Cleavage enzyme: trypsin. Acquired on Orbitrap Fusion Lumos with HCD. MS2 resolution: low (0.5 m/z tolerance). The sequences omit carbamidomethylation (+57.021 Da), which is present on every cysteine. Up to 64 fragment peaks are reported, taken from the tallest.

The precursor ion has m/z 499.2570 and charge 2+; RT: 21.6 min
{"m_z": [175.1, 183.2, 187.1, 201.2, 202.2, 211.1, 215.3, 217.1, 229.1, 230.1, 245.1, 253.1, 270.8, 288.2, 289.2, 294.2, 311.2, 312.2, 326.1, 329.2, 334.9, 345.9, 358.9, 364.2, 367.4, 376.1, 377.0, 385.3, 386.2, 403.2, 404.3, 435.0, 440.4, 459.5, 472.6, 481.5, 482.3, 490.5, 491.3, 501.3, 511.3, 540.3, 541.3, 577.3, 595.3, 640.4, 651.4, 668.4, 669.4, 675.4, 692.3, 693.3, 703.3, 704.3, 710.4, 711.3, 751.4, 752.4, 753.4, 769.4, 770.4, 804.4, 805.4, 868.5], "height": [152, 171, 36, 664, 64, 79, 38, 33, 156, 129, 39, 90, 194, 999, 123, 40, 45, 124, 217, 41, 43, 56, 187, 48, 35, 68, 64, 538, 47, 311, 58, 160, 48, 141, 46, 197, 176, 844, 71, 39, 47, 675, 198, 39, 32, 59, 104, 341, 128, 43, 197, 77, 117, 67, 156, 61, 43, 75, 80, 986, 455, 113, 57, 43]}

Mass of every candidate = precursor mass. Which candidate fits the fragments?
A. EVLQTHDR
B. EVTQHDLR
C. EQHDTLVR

B, namely EVTQHDLR.

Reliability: 99%
Fragment annotation:
m/z 175.1: y1
m/z 288.2: y2
m/z 403.2: y3
m/z 540.3: y4
m/z 270.8: y4 2+
m/z 668.4: y5
m/z 769.4: y6
m/z 385.3: y6 2+
m/z 868.5: y7
m/z 435.0: y7 2+
m/z 229.1: b2
m/z 595.3: b5
m/z 710.4: b6
m/z 651.4: y5-NH3
m/z 751.4: y6-H2O
m/z 752.4: y6-NH3
m/z 211.1: b2-H2O
m/z 312.2: b3-H2O
m/z 577.3: b5-H2O
m/z 692.3: b6-H2O
m/z 201.2: a2
m/z 490.5: precursor-H2O 2+
m/z 404.3: y3 iso1
m/z 541.3: y4 iso1
m/z 669.4: y5 iso1
m/z 711.3: b6 iso1
m/z 770.4: y6 iso1